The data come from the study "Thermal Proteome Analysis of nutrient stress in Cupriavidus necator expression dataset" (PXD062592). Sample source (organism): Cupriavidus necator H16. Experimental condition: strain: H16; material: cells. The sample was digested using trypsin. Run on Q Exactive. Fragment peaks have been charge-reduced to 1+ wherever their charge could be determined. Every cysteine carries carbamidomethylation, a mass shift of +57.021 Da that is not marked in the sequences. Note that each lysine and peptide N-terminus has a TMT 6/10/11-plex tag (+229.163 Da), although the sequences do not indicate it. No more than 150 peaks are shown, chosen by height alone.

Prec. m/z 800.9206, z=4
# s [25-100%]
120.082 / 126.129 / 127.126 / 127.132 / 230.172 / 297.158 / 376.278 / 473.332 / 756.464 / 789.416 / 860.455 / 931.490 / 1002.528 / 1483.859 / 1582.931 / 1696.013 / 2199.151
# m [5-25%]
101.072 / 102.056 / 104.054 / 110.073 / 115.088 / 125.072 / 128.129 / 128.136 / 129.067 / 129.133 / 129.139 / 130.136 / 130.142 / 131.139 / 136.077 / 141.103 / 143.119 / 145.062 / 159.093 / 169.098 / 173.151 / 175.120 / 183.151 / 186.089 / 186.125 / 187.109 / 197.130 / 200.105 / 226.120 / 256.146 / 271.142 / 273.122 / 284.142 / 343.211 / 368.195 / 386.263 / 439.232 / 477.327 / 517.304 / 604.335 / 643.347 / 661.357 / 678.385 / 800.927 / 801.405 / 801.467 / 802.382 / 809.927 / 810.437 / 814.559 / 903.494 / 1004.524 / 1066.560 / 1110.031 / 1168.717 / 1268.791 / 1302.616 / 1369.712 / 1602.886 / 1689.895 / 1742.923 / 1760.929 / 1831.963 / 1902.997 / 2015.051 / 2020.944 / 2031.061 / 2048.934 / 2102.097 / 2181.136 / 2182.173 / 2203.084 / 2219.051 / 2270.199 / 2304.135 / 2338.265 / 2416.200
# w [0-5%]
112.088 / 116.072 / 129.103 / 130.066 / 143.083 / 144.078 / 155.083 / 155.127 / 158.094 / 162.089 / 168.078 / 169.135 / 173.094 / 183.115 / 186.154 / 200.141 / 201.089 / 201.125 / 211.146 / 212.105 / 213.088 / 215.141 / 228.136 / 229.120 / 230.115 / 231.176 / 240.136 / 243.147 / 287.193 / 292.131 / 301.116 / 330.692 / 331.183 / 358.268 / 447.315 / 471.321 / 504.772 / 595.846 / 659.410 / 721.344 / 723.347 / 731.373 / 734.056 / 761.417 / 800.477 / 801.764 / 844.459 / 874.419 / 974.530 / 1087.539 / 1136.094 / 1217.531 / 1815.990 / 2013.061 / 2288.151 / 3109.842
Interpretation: GVMSGQAAAPAQAAAAGAGGGELGLLPWPK + a calcium ion in place of two protons (+37.947 Da) (site open) [90%]
Observed mass: 3199.653 Da
Assigned peaks:
376.278  y1
473.332  y2
659.410  y3
756.464  y4
809.927  y14²⁺
1689.895  y15
1760.929  y16
1831.963  y17
1902.997  y18
2031.061  y19
2102.097  y20
2199.151  y21
2270.199  y22
287.193  b1
386.263  b2
517.304  b3
604.335  b4
661.357  b5
789.416  b6
860.455  b7
931.490  b8
1002.528  b9
1369.712  b13
2048.934  b22
2219.051  b24
1742.923  y16-H2O
2013.061  y19-H2O
2181.136  y21-H2O
643.347  b5-H2O
358.268  a2
761.417  a6
903.494  a8
974.530  a9
2020.944  a22
800.927  parent⁴⁺
115.088  int(AA-CO)
129.067  int(AG)
141.103  int(AP-CO)
143.083  int(AA)
145.062  int(SG)
158.094  int(GQ-CO)
169.098  int(AP)
183.151  int(LP-CO)
186.089  int(GQ)
200.105  int(QA)
211.146  int(LP)
240.136  int(AAP)
256.146  int(PW-CO)
271.142  int(QAA)
273.122  int(SGQ)
284.142  int(PW)
297.158  int(PAQ)
368.195  int(APAQ)
439.232  int(PAQAA)
101.072  immonium Q
104.054  immonium M
159.093  immonium W
230.172  whole tag
126.129  reporter ion
127.126  reporter ion
127.132  reporter ion
128.129  reporter ion
128.136  reporter ion
129.133  reporter ion
129.139  reporter ion
130.136  reporter ion
130.142  reporter ion
131.139  reporter ion
231.176  whole tag+i